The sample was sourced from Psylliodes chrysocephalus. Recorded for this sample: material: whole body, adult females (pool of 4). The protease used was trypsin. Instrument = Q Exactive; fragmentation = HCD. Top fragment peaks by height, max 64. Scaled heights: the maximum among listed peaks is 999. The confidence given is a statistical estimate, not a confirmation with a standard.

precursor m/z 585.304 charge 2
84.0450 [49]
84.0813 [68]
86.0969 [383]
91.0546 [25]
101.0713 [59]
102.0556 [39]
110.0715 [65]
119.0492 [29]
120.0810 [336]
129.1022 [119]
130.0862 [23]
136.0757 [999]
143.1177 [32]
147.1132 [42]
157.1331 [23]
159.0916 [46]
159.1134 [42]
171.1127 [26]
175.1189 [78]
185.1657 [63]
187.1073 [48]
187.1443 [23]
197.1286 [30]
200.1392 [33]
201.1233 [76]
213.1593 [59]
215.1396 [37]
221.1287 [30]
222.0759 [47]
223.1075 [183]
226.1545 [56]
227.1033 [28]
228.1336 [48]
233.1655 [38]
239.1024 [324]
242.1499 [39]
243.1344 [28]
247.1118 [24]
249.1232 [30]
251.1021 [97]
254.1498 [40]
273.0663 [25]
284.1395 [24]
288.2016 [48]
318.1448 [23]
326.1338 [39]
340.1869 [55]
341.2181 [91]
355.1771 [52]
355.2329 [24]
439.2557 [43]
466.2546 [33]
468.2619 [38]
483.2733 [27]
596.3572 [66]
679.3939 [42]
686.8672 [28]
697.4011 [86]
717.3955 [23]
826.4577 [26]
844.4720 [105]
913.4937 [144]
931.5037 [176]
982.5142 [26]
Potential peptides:
1. KPWALTFSYG, very strong
Share of listed intensity explained: 69%; Cleavages seen: 6 of 9; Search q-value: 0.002; Source protein: Fructose-bisphosphate aldolase (PSYICH_LOCUS3347, A0A9P0G9X2); Precursor neutral mass: 1168.593 Da; Order not shown by the fragments: K1-P2, W3-A4, Y9-G10
Ions assigned: 84.0813 = imm K-NH3, 86.0969 = imm L/I, 120.0810 = imm F, 136.0757 = imm Y, 159.0916 = imm W, 187.1443 = int LT-CO, 197.1286 = int LT-H2O, 215.1396 = int LT, 221.1287 = int TF-CO, 223.1075 = int SY-CO, 226.1545 = b2, 239.1024 = y2, 249.1232 = int TF, 251.1021 = int SY, 284.1395 = int PW, 326.1338 = y3, 355.1771 = int PWA, 466.2546 = b8^2+, 468.2619 = int PWAL, 483.2733 = b4, 596.3572 = b5, 679.3939 = b6-H2O, 697.4011 = b6, 826.4577 = b7-H2O, 844.4720 = b7, 913.4937 = b8-H2O, 931.5037 = b8